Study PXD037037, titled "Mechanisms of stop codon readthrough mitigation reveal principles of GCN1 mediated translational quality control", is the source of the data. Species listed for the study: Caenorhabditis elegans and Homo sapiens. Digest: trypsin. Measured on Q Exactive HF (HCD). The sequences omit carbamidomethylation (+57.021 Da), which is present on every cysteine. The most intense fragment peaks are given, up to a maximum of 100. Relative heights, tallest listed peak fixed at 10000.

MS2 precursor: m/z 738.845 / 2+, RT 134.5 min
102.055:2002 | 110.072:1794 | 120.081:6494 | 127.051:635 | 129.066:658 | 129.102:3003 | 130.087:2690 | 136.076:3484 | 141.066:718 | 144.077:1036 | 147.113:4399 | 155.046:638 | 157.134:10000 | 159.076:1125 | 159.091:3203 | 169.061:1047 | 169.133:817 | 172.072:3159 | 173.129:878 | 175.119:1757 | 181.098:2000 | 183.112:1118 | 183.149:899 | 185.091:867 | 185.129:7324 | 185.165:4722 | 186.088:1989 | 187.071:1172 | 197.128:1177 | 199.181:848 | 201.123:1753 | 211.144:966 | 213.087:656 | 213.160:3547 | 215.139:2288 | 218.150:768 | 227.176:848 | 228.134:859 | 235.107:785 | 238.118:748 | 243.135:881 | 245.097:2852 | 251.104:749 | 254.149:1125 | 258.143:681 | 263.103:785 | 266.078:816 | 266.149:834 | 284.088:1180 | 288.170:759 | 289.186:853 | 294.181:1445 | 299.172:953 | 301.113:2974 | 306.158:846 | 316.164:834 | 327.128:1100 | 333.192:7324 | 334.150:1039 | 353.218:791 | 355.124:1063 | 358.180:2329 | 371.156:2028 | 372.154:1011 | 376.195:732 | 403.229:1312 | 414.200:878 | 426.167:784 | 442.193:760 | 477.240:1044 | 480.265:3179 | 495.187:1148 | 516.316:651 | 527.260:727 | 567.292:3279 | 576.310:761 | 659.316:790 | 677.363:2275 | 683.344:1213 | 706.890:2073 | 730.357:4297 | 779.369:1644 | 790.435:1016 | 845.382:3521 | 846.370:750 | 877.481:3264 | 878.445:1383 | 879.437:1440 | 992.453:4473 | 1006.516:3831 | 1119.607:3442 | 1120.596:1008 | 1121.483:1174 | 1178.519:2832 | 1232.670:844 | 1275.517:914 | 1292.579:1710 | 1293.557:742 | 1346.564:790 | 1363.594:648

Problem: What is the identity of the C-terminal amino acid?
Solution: Lysine, symbol K.

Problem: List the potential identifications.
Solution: LANGEFDYSFWK
Confidence: confident, 99%

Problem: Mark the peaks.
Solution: imm. E 102.055; imm. F 120.081; y1-18 129.102; y1-17 130.087; imm. Y 136.076; internal NG-28 144.077; y1 147.113; a2 157.134; internal GE-28 159.076; imm. W 159.091; internal GE-18 169.061; internal NG 172.072; b2 185.129; internal AN 186.088; internal GE 187.071; internal SF 235.107; internal YS 251.104; internal FD 263.103; b3 299.172; internal NGE 301.113; y2-17 316.164; y2 333.192; internal ANGE 372.154; internal FDY 426.167; y3 480.265; y4 567.292; y5 730.357; y6 845.382; y7 992.453; y9 1178.519; y11-17 1346.564; y11 1363.594
Probably co-isolated: LGEHNIDVLEGNEQFINAAK/3 at m/z 737.71, with y2 218.150; y3 289.186; y4 403.229; y5 516.316; b7 779.369